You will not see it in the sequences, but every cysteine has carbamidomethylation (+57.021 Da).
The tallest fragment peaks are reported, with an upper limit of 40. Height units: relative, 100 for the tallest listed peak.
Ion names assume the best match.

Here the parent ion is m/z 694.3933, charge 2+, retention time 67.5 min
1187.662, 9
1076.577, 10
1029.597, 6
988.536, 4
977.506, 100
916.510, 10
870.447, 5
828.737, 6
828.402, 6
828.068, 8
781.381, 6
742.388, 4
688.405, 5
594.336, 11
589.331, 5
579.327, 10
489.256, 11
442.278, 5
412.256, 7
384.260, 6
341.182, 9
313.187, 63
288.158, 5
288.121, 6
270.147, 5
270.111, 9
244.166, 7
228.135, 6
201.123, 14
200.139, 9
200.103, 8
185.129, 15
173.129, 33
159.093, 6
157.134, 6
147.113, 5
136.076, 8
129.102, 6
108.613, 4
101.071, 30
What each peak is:
  147.113 y1
  589.331 y5
  688.405 y6
  916.510 y8
  1029.597 y9
  1187.662 y11
  594.336 y11++
  201.123 b2
  288.158 b3
  129.102 y1-H2O
  200.139 y2-H2O
  270.147 b3-H2O
  341.182 b4-H2O
  173.129 a2
Likeliest peptide: SISALDLVKENAK [confident]
Chemical formula: C60H106N16O21; Precursor mass error: +0.1 ppm; Matched intensity: 27%; Bond coverage: 7 of 12; From protein: C-CAP/cofactor C-like domain-containing protein (AXG93_613s1030, A0A176VNS2); Location: 41-53; Species: Marchantia polymorpha; Observed mass: 1386.772 Da; Order not shown by the fragments: S1-I2, D6-L7, K9-A12
Likely co-fragmented peptide: IAQVPVSDAYLGR [z=2] - b2 185.129, b3 313.187, b4 412.256, y5 579.327, y7 781.381, y9 977.506, y10 1076.577

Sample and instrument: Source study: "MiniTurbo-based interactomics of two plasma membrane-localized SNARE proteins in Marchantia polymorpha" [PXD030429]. Source species: Marchantia polymorpha. The study sets up miniTurbo-based proximity biotin labelling in the liverwort Marchantia polymorpha, using the plasma membrane SNARE proteins MpSYP12A and MpSYP13B as baits. Streptavidin pulldowns are compared with a Myc co-immunoprecipitation approach to identify candidate interactors of each SNARE. Digest: trypsin. Spectra were acquired by HCD fragmentation; the instrument was Q Exactive.